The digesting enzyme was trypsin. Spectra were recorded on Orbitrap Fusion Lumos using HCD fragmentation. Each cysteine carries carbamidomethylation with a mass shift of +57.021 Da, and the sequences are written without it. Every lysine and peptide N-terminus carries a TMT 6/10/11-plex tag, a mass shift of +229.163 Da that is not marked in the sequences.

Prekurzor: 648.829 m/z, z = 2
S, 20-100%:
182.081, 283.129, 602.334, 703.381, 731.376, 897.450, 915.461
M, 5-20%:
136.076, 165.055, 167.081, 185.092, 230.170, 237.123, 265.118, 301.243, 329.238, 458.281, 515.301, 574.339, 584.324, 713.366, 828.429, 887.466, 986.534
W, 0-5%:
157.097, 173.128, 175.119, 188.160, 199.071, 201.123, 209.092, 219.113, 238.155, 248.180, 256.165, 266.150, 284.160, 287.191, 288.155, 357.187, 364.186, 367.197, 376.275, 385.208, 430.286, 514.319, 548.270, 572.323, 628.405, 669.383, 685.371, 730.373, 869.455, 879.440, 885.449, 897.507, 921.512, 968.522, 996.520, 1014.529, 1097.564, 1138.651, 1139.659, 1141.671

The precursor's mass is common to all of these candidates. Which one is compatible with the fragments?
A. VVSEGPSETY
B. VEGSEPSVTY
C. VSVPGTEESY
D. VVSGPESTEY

Option B. b and y ions matched to peaks: 4 for A, 10 for B, 2 for C and 3 for D.

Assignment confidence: very strong, 99%
Peak assignments:
| m/z | ion |
|---|---|
| 136.076 | imm Y |
| 157.097 | internal-PS-CO |
| 167.081 | internal-PS-H2O |
| 173.128 | internal-VT-CO |
| 182.081 | y(1)+ |
| 185.092 | internal-PS |
| 201.123 | internal-VT |
| 230.170 | tag ion |
| 265.118 | y(2)-H2O+ |
| 266.150 | internal-PSV-H2O |
| 283.129 | y(2)+ |
| 284.160 | internal-PSV |
| 288.155 | internal-SVT |
| 301.243 | a(1)+ |
| 329.238 | b(1)+ |
| 364.186 | y(3)-H2O+ |
| 385.208 | internal-PSVT |
| 430.286 | a(2)+ |
| 458.281 | b(2)+ |
| 515.301 | b(3)+ |
| 548.270 | y(5)-H2O+ |
| 574.339 | a(4)+ |
| 584.324 | b(4)-H2O+ |
| 602.334 | b(4)+ |
| 703.381 | a(5)+ |
| 713.366 | b(5)-H2O+ |
| 731.376 | b(5)+ |
| 828.429 | b(6)+ |
| 887.466 | a(7)+ |
| 897.450 | b(7)-H2O+ |
| 915.461 | b(7)+ |
| 986.534 | a(8)+ |
| 996.520 | b(8)-H2O+ |
| 1014.529 | b(8)+ |
| 1097.564 | b(9)-H2O+ |